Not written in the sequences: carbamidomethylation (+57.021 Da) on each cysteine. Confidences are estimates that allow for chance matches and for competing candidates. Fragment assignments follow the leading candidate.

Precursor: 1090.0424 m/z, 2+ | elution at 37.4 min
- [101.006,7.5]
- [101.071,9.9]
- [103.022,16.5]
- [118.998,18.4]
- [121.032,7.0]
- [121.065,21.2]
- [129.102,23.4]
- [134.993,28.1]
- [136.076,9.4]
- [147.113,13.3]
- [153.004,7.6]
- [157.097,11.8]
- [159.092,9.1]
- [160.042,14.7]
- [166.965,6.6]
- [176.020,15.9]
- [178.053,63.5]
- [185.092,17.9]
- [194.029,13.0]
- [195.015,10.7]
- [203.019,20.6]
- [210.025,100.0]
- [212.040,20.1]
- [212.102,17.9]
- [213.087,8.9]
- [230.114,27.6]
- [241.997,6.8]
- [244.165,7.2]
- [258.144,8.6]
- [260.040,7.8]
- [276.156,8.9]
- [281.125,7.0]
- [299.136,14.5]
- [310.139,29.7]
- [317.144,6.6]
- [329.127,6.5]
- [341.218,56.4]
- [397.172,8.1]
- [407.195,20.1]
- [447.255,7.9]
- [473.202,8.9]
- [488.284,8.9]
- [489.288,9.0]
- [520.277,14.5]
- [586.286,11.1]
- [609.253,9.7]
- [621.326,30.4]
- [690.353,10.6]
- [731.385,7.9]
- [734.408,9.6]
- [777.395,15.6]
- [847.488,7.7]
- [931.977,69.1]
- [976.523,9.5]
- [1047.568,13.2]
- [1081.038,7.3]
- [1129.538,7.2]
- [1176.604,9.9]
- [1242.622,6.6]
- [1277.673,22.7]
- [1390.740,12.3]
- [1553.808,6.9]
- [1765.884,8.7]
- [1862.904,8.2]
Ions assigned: y1 = 147.113 | y2 = 276.156 | y3 = 407.195 | y4 = 520.277 | y5 = 621.326 | y6 = 734.408 | y7 = 847.488 | y8 = 976.523 | y9 = 1047.568 | y10 = 1176.604 | y11 = 1277.673 | y12 = 1390.740 | y13 = 1553.808 | y13²⁺ = 777.395 | y15 = 1765.884 | y16 = 1862.904 | y16²⁺ = 931.977 | b2 = 230.114 | b3 = 317.144 | y1-H2O = 129.102 | y2-H2O = 258.144 | b2-H2O = 212.102 | b2-NH3 = 213.087 | b3-H2O = 299.136 | b4-NH3 = 397.172 | b6-NH3 = 609.253 | a1 = 101.071 | precursor-H2O²⁺ = 1081.038 | int. PPD = 310.139 | int. PPDY = 473.202 | int. PPDYL = 586.286 | Y immonium = 136.076
Proposed peptide: QTSPPDYLTEAELITLMEK, probability 0.99
Chemical formula: C96H155N21O34S
Calculated monoisotopic mass: 2178.0766 Da
Precursor error: -2.9 ppm
Intensity explained: 46%
Bond coverage: 16 of 18
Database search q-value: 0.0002
Source protein: DNA topoisomerase 3-beta-1 (Top3b, Q9Z321)
Residues: 487-505

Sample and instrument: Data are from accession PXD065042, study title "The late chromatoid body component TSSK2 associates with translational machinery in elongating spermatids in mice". Sample organism: Mus musculus. The proteins underwent trypsin digestion. Instrument used: Q Exactive HF. Fragmentation used: HCD.